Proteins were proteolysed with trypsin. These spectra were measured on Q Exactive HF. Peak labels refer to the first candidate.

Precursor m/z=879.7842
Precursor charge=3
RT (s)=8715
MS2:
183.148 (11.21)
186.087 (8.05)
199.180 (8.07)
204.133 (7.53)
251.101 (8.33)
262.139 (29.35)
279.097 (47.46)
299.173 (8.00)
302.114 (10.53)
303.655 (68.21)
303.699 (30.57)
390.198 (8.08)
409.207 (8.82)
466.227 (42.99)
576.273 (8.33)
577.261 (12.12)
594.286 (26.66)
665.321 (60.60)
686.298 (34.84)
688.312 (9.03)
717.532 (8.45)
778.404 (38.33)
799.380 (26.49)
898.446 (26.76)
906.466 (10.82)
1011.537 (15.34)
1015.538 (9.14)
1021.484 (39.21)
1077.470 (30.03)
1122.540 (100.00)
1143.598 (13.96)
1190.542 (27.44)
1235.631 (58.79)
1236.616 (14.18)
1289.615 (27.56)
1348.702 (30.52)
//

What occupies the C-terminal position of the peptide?
The residue is lysine (K).

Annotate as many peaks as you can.
262.139 is y2, 409.207 is y3, 466.227 is y4, 594.286 is y5, 665.321 is y6, 778.404 is y7, 906.466 is y8, 1021.484 is y9, 1122.540 is y10, 1235.631 is y11, 1348.702 is y12, 279.097 is b2, 1077.470 is b10, 1190.542 is b11, 1289.615 is b12, 576.273 is y5-18, 577.261 is y5-17, 251.101 is a2, 186.087 is int. QG

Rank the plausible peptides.
YDIPISEGSDLVILTDQLAQGFDK
ID confidence: confident, 99%

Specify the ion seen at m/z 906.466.
Ion y8 is the peak at m/z 906.466: the last 8 residues (QLAQGFDK), charge 1+.

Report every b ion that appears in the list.
b2, b10, b11 and b12.

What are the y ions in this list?
y2, y3, y4, y5, y6, y7, y8, y9, y10, y11 and y12.